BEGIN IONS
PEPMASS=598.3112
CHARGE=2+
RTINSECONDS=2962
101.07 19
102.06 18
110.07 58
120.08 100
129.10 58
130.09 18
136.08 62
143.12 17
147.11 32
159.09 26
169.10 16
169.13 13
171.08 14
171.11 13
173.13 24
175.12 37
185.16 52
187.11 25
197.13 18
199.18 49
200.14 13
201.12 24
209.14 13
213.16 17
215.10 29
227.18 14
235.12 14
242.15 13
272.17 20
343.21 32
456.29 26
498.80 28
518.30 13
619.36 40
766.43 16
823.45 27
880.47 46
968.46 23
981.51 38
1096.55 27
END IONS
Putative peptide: VDTGGFYIAPR, probability 0.99
Modifications: none; Calculated mass: 1194.6033 Da; Bonds covered: 10 of 10; Measured neutral mass: 1194.608 Da; Residues the ladder does not order: none
Fragment assignments: {"120.08": "immonium F", "136.08": "immonium Y", "169.10": "internal-AP", "175.12": "y1", "187.11": "a2", "215.10": "b2", "272.17": "y2", "343.21": "y3", "456.29": "y4", "619.36": "y5", "766.43": "y6", "823.45": "y7", "880.47": "y8", "981.51": "y9", "1096.55": "y10"}

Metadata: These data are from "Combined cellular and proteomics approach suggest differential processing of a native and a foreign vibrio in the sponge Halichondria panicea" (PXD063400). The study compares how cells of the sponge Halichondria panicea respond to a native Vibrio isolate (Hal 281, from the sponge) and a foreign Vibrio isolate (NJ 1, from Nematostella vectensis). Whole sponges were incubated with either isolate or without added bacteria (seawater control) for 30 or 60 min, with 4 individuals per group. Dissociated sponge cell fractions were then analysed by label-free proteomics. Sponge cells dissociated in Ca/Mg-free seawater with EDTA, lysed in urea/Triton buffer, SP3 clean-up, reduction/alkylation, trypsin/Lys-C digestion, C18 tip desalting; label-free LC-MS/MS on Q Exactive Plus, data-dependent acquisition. Recorded for this sample: organism: Halichondria panicea; material: dissociated sponge cells. Enzyme: trypsin. Recorded with HCD fragmentation (instrument: Q Exactive Plus).